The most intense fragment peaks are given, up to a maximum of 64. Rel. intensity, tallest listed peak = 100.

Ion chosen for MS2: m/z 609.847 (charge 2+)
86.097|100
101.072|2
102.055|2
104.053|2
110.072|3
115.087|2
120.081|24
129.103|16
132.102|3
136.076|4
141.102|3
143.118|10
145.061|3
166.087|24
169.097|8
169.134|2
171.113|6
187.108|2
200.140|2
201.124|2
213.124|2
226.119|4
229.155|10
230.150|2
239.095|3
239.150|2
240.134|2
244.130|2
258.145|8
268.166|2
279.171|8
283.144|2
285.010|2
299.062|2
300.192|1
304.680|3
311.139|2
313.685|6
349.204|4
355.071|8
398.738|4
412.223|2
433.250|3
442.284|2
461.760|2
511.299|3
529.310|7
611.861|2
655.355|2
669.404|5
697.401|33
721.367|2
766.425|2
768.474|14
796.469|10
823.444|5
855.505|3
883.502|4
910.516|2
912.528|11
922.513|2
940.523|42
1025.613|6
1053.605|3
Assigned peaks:
L/I immonium 86.097
F immonium 120.081
internal-PA-CO 141.102
internal-AV-CO 143.118
internal-SG 145.061
y1 166.087
internal-PA 169.097
internal-AV 171.113
internal-SV 187.108
internal-VSG-H2O 226.119
b2-NH3 239.150
internal-AVS-H2O 240.134
internal-VSG 244.130
internal-AVS 258.145
internal-PAV 268.166
y2 279.171
b6-H2O++ 304.680
b6++ 313.685
b7++ 349.204
b8++ 398.738
internal-PAVSG 412.223
b9-H2O++ 433.250
b10-H2O++ 461.760
b5-H2O 511.299
b5 529.310
a7 669.404
b7 697.401
a8 768.474
b8 796.469
a9 855.505
b9 883.502
a10 912.528
b10-H2O 922.513
b10 940.523
a11 1025.613
b11 1053.605
Sequence: VRSVSPAVSGLF - 99%
Modifications: none; Bonds covered: 7 of 11; Taxon: Nitrospira moscoviensis; Precursor neutral mass: 1217.679 Da; Residues whose order the peaks leave open: V1-S5

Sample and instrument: The sample is from Nitrospira moscoviensis. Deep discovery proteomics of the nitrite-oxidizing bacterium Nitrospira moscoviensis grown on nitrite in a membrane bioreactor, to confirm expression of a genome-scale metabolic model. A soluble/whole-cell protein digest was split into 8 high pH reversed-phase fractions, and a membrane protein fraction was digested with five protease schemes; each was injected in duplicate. Recorded for this sample: strain: M-1; genome: NZ_CP011801.1; material: cells; medium: NOB mineral salts medium with nitrite; setting: membrane bioreactor, steady state; extract: membrane protein fraction (DDM solubilised). Enzyme used for proteolysis: chymotrypsin. Spectra from Q Exactive.